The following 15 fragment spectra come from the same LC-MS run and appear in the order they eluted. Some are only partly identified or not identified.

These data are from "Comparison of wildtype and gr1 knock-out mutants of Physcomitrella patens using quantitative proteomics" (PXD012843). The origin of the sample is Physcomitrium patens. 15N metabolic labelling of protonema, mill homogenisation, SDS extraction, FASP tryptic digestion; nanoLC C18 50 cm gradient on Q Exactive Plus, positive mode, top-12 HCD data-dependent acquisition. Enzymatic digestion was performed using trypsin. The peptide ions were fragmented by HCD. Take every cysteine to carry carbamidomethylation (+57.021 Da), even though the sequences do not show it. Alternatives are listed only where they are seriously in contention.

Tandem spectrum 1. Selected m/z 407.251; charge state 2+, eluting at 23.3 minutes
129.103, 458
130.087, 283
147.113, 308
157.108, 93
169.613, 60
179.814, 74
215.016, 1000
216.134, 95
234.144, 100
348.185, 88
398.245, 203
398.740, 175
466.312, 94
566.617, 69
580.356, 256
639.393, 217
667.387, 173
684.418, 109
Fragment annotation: 129.103: y1-H2O; 130.087: y1-NH3; 147.113: y1; 216.134: y2-H2O; 234.144: y2; 348.185: y4; 398.245: parent-H2O++; 398.740: parent-NH3++; 466.312: b4; 580.356: b6; 639.393: a7; 667.387: b7
Proposed sequence: RPVLGGSK
Posterior probability: 90%

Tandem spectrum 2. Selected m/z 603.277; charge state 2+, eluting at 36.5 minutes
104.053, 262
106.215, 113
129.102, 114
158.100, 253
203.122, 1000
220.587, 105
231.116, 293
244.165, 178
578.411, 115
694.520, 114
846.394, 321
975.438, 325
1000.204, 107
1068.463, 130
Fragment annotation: 104.053: imm. M; 129.102: y1-H2O; 203.122: a2; 231.116: b2; 244.165: y2; 846.394: y8; 975.438: y9
Proposed sequence: MVEGNDTNTPK
Posterior probability: 90%

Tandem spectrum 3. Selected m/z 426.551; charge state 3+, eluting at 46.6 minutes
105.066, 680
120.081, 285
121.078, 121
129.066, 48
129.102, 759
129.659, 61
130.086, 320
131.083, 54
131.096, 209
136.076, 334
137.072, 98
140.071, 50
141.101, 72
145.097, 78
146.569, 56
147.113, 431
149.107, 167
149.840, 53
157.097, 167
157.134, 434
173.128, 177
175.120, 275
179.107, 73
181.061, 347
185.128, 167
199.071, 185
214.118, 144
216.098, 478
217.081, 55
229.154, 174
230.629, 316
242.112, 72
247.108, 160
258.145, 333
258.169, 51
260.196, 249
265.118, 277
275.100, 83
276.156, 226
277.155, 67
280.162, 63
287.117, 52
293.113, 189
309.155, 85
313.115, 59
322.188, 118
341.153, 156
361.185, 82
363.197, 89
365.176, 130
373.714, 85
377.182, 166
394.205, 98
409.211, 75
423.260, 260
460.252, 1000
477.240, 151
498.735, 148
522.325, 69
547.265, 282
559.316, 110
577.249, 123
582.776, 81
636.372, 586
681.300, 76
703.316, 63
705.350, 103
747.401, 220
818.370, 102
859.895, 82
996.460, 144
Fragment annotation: 120.081: imm. F; 129.102: y1-H2O; 130.086: y1-NH3; 147.113: y1; 157.134: a2; 185.128: b2; 242.112: internal-PSG; 258.145: y2-H2O; 276.156: y2; 365.176: y10+++; 498.735: y9++; 547.265: y10++; 577.249: y5; 582.776: y11++; 705.350: y6; 996.460: y9
Proposed sequence: IAPSGFKGEDEK
Posterior probability: 99%

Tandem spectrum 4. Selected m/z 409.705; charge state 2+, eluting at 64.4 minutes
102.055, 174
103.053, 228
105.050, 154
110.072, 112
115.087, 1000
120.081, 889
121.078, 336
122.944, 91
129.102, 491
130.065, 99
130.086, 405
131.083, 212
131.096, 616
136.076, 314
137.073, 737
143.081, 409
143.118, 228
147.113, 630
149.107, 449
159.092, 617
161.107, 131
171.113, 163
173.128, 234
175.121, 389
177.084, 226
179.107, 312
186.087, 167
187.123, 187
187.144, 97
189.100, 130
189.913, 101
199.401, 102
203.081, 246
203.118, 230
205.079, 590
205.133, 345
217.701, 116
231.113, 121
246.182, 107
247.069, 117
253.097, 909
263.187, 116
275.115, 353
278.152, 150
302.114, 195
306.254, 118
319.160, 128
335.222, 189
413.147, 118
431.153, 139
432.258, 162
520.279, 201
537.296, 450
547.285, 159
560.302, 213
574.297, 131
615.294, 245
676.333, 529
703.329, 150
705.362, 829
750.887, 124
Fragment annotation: 102.055: imm. E; 115.087: a2; 129.102: y1-H2O; 130.086: y1-NH3; 143.081: b2; 147.113: y1; 159.092: imm. W; 246.182: y2; 413.147: internal-EDW-H2O; 431.153: internal-EDW; 432.258: y3; 547.285: y4; 676.333: y5
Proposed sequence: AAEDWVK
Posterior probability: 98%

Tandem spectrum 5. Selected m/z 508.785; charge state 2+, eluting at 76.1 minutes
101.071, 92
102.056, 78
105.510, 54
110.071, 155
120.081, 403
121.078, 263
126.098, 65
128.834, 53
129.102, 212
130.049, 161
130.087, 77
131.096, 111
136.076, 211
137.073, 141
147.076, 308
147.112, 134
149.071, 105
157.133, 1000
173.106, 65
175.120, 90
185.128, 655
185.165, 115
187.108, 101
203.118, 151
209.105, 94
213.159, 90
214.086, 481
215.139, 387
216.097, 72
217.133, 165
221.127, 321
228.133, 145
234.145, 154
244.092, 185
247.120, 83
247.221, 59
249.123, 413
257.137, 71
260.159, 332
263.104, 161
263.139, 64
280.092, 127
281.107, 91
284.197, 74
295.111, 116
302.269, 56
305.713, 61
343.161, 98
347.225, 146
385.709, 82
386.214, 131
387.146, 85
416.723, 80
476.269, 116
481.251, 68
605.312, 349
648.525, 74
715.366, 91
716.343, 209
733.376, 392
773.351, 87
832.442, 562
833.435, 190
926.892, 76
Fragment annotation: 101.071: imm. Q; 102.056: imm. E; 129.102: y1-H2O; 130.087: y1-NH3; 147.112: y1; 157.133: a2; 185.128: b2; 234.145: y2; 284.197: b3; 347.225: y3; 416.723: y7++; 476.269: y4; 605.312: y5; 715.366: y6-H2O; 716.343: y6-NH3; 733.376: y6; 832.442: y7
Proposed sequence: ALVQEELSK
Posterior probability: 99%

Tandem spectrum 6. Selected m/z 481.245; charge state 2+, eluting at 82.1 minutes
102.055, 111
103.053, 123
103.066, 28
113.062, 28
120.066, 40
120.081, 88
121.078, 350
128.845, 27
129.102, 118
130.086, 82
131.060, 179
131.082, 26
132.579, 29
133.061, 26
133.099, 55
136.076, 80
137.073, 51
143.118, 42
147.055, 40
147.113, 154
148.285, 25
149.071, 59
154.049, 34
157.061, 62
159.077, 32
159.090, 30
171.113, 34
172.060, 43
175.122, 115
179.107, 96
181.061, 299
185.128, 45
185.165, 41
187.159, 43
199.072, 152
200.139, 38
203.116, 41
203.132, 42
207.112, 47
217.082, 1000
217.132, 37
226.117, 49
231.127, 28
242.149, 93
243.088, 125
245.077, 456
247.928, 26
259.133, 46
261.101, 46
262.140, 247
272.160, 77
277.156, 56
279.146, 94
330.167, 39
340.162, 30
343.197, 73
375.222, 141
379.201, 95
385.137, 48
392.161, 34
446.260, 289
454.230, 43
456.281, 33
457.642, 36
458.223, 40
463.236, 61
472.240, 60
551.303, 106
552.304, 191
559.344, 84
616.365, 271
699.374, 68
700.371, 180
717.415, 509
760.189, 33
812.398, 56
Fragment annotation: 102.055: imm. E; 129.102: y1-H2O; 130.086: y1-NH3; 131.082: internal-TG-CO; 143.118: internal-GL-CO; 147.113: y1; 159.077: internal-TG; 171.113: internal-GL; 185.128: internal-LA; 217.082: a2; 242.149: internal-GLA; 245.077: b2; 262.140: y2; 272.160: internal-TGL; 343.197: internal-TGLA; 375.222: y3; 385.137: b4-H2O; 446.260: y4; 472.240: parent-H2O++; 559.344: y5; 616.365: y6; 717.415: y7
Proposed sequence: DETGLALDK
Posterior probability: 99%

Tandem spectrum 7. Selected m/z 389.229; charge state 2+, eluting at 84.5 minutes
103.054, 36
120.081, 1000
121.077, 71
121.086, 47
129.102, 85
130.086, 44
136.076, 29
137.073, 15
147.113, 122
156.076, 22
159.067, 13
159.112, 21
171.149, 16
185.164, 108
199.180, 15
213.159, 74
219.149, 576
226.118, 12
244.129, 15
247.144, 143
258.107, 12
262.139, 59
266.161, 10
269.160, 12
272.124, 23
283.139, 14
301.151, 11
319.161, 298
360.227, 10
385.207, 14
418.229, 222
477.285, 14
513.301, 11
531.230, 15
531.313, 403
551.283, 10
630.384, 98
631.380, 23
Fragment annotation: 120.081: imm. F; 121.086: imm. F M+1; 129.102: y1-H2O; 130.086: y1-NH3; 147.113: y1; 185.164: internal-VI-CO; 213.159: internal-VI; 219.149: a2; 244.129: y2-H2O; 247.144: b2; 262.139: y2; 266.161: y5++; 272.124: internal-VGD; 301.151: y3-H2O; 319.161: y3; 360.227: b3; 385.207: internal-IVGD; 418.229: y4; 513.301: y5-H2O; 531.313: y5; 630.384: y6
Proposed sequence: FVIVGDK
Posterior probability: 99%

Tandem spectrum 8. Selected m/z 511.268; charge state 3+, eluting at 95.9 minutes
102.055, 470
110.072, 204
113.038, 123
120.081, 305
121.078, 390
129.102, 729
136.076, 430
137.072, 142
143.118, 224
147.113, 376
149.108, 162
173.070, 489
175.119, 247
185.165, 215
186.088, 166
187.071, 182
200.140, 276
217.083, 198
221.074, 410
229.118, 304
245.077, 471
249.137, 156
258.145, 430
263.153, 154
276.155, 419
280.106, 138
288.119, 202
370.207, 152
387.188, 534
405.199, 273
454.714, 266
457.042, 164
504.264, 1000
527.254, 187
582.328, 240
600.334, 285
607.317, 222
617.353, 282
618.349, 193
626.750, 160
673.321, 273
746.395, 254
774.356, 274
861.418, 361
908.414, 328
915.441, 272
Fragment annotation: 102.055: imm. E; 129.102: y1-H2O; 147.113: y1; 200.140: b2; 258.145: y2-H2O; 276.155: y2; 288.119: internal-DAT; 387.188: y3-H2O; 405.199: y3; 504.264: y4; 582.328: b6-H2O; 600.334: b6; 617.353: y5; 746.395: y6; 861.418: y7; 915.441: b9
Proposed sequence: AKLDATADELVEEK
Posterior probability: 99%

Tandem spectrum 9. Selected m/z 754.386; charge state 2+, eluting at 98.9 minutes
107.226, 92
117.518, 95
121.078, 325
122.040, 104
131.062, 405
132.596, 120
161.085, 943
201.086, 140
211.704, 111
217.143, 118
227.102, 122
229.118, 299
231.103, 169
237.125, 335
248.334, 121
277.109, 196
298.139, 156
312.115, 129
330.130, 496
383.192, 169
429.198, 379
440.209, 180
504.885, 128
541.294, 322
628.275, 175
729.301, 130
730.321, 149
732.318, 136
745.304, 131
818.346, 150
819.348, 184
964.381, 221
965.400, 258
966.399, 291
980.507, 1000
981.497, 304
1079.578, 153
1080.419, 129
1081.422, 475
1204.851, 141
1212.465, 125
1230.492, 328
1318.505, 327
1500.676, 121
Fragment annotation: 201.086: b2; 298.139: internal-PEA; 312.115: b3-H2O; 330.130: b3; 429.198: b4; 541.294: y5; 980.507: y10; 1079.578: y11
Proposed sequence: EAEVVPEAAAPEAPK
Posterior probability: 90%

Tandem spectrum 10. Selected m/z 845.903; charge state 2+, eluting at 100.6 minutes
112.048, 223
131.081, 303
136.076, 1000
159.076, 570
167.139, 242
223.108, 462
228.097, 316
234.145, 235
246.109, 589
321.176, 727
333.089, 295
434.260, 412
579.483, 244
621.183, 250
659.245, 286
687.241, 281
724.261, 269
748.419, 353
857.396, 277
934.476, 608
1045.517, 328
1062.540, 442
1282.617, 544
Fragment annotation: 131.081: a2; 136.076: imm. Y; 159.076: b2; 228.097: b3-H2O; 234.145: y2; 246.109: b3; 321.176: y3; 434.260: y4; 748.419: y7; 934.476: y9; 1045.517: y10-NH3; 1062.540: y10; 1282.617: y12
Proposed sequence: SASYGYQDANTVISSK
Posterior probability: 99%

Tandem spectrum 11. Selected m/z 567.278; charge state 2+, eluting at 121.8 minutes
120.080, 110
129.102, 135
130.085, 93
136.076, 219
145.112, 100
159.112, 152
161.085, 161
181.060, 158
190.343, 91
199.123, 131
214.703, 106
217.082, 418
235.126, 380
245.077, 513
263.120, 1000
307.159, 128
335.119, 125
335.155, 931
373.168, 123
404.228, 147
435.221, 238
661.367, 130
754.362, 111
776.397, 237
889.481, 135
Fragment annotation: 129.102: y1-H2O; 130.085: y1-NH3; 217.082: a2; 245.077: b2; 404.228: y3; 661.367: y6; 776.397: y7; 889.481: y8
Proposed sequence: DEIDSVAWAK
Posterior probability: 90%

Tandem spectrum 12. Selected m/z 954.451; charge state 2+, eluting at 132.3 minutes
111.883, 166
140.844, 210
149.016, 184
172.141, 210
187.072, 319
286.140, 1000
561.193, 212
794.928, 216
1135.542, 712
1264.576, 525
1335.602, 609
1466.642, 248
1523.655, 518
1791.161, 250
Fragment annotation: 187.072: b2; 286.140: b3; 1135.542: y11; 1264.576: y12; 1335.602: y13; 1466.642: y14; 1523.655: y15
Proposed sequence: DAVVGMAEGSTEGVEEVTK
Posterior probability: 90%

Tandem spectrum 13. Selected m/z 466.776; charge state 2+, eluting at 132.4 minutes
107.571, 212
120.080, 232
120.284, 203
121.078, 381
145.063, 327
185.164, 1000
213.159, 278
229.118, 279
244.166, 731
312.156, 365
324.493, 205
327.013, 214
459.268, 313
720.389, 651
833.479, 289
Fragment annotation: 120.080: imm. F; 185.164: a2; 213.159: b2; 229.118: internal-ID; 244.166: y2; 720.389: y6; 833.479: y7
Proposed sequence: VIDITFPK
Posterior probability: 90%

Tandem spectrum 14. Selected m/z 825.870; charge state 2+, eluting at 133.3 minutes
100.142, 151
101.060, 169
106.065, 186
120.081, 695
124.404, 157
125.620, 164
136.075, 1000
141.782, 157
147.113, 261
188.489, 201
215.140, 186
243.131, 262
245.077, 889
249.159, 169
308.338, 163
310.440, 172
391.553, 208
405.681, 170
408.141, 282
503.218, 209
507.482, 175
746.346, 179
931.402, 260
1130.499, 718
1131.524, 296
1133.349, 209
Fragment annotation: 120.081: imm. F; 136.075: imm. Y; 147.113: y1; 245.077: b2; 408.141: b3; 503.218: b4-H2O; 746.346: y6; 931.402: y8; 1130.499: y10
Proposed sequence: EDYLAQNAFSSYDK
Posterior probability: 90%

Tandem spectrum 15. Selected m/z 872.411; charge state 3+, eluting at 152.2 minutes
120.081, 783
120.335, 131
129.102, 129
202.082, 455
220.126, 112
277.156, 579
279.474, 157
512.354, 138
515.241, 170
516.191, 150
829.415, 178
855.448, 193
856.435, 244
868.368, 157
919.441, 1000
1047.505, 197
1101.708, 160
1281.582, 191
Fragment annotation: 120.081: imm. F; 129.102: y1-H2O; 202.082: b2; 515.241: y10-H2O++; 829.415: b8; 919.441: y9; 1047.505: y10; 1281.582: y12
Proposed sequence: SNVQTGEIAGTFESFQPSDTDLGSK
Posterior probability: 60%